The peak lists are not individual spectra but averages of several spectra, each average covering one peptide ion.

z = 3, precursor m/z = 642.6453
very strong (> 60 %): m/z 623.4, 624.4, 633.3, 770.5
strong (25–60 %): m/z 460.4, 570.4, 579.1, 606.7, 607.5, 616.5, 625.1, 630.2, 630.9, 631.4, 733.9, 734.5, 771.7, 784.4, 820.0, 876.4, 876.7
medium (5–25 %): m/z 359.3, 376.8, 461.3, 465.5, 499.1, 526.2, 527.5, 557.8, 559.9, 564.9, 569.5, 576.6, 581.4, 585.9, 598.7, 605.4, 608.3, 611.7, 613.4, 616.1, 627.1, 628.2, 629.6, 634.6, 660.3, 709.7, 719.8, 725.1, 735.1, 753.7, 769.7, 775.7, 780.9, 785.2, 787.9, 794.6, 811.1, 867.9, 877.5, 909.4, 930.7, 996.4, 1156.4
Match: FAHPVIEDSC(cam)FYTALR - near certain
PTMs: carbamidomethylation on C10
Chemical formula: C88H128N22O25S
Calculated mass: 1924.9142 Da
Share of listed intensity explained: 36%
Bonds covered: 9 of 15
Protein match: Pre-mRNA-splicing factor cwf11 (cwf11, O94508)
Stretches of unproven order: F1-E7
Labelled peaks: 359.3 y3, 460.4 y4, 461.3 y4 13C, 499.1 b9^2, 579.1 b10^2, 605.4 y5-H2O, 623.4 y5, 733.9 b12^2, 770.5 y6, 784.4 b13^2, 794.6 b7, 811.1 b14-H2O^2, 820.0 b14^2, 876.7 b15^2, 909.4 b8, 930.7 y7, 996.4 b9

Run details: Sample from Schizosaccharomyces pombe. Precursors were fragmented using CID. Fragment m/z values are accurate only to about 0.5.